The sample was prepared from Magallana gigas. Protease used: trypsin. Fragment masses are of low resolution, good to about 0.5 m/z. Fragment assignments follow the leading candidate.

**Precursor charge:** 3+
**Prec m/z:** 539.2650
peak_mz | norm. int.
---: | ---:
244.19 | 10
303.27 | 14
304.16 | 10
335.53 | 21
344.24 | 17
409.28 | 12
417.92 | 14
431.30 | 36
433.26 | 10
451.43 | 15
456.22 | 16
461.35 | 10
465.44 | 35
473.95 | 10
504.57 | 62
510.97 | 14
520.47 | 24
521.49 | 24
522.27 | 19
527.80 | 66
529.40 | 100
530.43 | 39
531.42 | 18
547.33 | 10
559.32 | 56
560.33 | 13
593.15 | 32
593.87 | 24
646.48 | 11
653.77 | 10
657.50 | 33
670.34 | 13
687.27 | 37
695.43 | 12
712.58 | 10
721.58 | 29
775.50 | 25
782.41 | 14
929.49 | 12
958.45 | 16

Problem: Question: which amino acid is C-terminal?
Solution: Arginine (R).

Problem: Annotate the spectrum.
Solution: y2 (303.27), y3 (431.30), y4 (559.32), y5 (687.27), y5^2+ (344.24), y6^2+ (417.92), b7 (782.41), b8 (929.49), b8^2+ (465.44), b9^2+ (529.40), b10^2+ (593.15), b11^2+ (657.50), b12^2+ (721.58), y5-NH3 (670.34), b8-H2O^2+ (456.22), b9-H2O^2+ (520.47), b12-H2O^2+ (712.58), y7^2+ or b4-H2O (461.35), b6 or y11^2+ (695.43), y4 isotope (560.33)

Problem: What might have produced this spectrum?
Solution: LIHDSESFQQQQR
Certainty: secure